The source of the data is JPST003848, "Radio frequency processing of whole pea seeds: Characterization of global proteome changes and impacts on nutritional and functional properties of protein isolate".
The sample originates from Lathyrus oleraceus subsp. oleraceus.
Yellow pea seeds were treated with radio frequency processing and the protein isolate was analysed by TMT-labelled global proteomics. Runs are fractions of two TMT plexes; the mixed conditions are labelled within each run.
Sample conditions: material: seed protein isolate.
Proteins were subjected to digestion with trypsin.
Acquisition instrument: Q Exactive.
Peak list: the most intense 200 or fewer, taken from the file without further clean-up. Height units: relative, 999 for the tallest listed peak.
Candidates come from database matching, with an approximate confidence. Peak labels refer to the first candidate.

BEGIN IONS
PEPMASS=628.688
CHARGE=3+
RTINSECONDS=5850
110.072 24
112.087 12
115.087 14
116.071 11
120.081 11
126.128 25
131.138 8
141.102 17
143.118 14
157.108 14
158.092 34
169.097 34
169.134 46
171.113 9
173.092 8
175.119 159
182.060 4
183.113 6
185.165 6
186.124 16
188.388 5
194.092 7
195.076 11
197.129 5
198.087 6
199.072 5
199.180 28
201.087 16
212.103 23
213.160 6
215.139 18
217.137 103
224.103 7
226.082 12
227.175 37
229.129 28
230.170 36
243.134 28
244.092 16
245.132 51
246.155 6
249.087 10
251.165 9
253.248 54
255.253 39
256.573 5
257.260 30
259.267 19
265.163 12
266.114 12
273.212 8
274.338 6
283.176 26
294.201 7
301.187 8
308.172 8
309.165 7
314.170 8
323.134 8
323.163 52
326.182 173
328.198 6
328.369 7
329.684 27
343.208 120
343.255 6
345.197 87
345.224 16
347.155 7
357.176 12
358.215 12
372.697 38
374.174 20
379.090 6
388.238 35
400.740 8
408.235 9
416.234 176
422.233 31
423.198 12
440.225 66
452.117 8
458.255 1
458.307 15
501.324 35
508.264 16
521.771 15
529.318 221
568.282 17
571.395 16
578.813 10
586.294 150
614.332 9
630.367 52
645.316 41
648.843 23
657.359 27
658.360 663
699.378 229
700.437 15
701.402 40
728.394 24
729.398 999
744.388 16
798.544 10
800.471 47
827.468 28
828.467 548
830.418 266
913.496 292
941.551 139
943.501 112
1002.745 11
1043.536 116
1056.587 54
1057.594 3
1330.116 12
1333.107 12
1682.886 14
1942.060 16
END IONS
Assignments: 112.09: imm R-NH3, 126.13: reporter, 131.14: reporter, 141.10: int. PA-CO, 143.12: int. AV-CO, 157.11: y1-H2O, 158.09: y1-NH3, 169.10: int. PA, 171.11: int. AV, 173.09: int. EA-CO, 175.12: y1, 185.17: int. VL-CO, 199.18: int. LL-CO, 201.09: int. EA, 212.10: int. NP, 213.16: int. VL, 215.14: int. IE-CO, 217.14: int. LM-CO, 226.08: int. EN-H2O, 227.18: int. LL, 229.13: y4++, 230.17: cleaved tag, 243.13: int. IE, 244.09: int. EN, 245.13: int. LM, 246.16: y2, 314.17: int. AIE, 326.18: y3-NH3, 343.21: y3, 345.20: b1, 357.18: int. IEN, 358.22: int. LLM, 374.17: int. MIE, 388.24: a2, 416.23: b2, 440.23: y4-NH3, 501.32: a3, 529.32: b3, 568.28: y5-H2O, 586.29: y5, 630.37: a4, 658.36: b4, 699.38: y6, 701.40: a5, 729.40: b5, 800.47: a6, 828.47: b6, 830.42: y7, 941.55: b7, 943.50: y8, 1056.59: y9, 1057.59: y9 iso1
Hits: {"(tmt)-DAIEAVLLMIENPAR": 0.99}
Monoisotopic mass: 1883.0389 Da | Share of listed intensity explained: 78% | Protein match: UDP-glucuronate decarboxylase (KIW84_074518, A0A9D4VSL6) | Taxon: Pisum sativum